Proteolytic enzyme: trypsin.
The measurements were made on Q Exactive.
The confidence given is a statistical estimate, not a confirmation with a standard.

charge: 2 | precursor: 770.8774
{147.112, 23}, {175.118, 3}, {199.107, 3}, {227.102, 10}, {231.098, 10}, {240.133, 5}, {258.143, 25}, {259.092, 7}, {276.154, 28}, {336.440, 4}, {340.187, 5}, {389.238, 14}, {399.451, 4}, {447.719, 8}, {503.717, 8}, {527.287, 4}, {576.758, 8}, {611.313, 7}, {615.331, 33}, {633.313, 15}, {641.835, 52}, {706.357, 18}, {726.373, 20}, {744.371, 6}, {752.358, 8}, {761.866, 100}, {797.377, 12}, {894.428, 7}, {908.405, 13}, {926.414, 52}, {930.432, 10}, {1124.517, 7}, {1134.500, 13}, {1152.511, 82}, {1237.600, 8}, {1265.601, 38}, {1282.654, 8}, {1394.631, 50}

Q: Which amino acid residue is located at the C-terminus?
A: That is lysine (K).

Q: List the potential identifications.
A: EEPVRGEEPEIEK
Estimated confidence: firm, 99%

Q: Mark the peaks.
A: 761.866 -> precursor-H2O++; 1152.511 -> b10; 641.835 -> y11++; 926.414 -> b8; 1394.631 -> b12; 1265.601 -> b11; 615.331 -> y5; 276.154 -> y2; 258.143 -> y2-H2O; 147.112 -> y1; 726.373 -> y6-H2O; 706.357 -> y12++; 633.313 -> b11++; 389.238 -> y3; 908.405 -> b8-H2O; 1134.500 -> b10-H2O; 797.377 -> b7; 231.098 -> a2; 930.432 -> y8; 227.102 -> int. EP; 1237.600 -> a11; 576.758 -> b10++; 1282.654 -> y11; 1124.517 -> a10; 259.092 -> b2; 611.313 -> b5; 744.371 -> y6; 340.187 -> int. PEI; 199.107 -> int. EP-CO

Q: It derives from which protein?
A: Uncharacterized protein At2g15860 (Q9XIL7), residues 17 to 29; it is shared, with other genes numbering 2.

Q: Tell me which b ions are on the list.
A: b2, b5, b7, b8, b10, b11 and b12.

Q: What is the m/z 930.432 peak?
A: The peak at m/z 930.432 comes from y8, that is, the last 8 residues (GEEPEIEK), charge 1+.